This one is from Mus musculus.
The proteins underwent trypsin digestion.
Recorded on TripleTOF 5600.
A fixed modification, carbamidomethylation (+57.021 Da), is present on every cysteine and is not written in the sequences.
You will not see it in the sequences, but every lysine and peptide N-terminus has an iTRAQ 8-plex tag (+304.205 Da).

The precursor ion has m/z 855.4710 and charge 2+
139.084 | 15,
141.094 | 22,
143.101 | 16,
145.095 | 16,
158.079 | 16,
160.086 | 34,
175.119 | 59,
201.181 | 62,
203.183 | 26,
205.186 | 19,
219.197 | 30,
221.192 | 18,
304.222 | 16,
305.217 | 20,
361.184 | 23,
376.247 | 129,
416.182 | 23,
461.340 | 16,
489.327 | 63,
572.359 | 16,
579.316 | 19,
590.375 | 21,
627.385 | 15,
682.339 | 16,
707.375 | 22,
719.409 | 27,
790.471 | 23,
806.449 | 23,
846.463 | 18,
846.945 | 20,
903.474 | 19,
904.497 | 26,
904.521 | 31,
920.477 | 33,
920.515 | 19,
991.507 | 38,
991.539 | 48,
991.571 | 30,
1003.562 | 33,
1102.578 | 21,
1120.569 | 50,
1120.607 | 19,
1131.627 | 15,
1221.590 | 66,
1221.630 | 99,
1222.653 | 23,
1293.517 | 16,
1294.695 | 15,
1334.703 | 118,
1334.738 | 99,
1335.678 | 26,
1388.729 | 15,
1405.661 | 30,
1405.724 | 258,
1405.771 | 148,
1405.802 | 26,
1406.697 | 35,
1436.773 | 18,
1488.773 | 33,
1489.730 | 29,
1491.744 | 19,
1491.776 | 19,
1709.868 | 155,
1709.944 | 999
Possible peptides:
1) ALTEANVQYAAVR (confidence 99%)
Formula: C68[13C]7H124N21[15N]O23 | Precursor mass error: -8.2 ppm | Matched intensity: 54% | Bond coverage: 11 of 12 | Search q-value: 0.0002 | Source protein: Tyrosine-protein phosphatase non-receptor type 23 (Ptpn23, Q6PB44) | Location: 631-643 | Taxon: Mus musculus | Measured neutral mass: 1708.927 Da | Residues the ladder does not order: none
Peaks accounted for: y1 (175.119), b1 (376.247), a2 (461.340), b2 (489.327), y5 (579.316), b3 (590.375), y6 (707.375), b5 (790.471), y7 (806.449), parent-H2O++ (846.463), y8-NH3 (903.474), b6 (904.497), y8 (920.477), y9 (991.539), b7 (1003.562), y10-H2O (1102.578), y10 (1120.569), b8 (1131.627), y11 (1221.630), b9 (1294.695), y12 (1334.703), b11 (1436.773), parent (1709.944)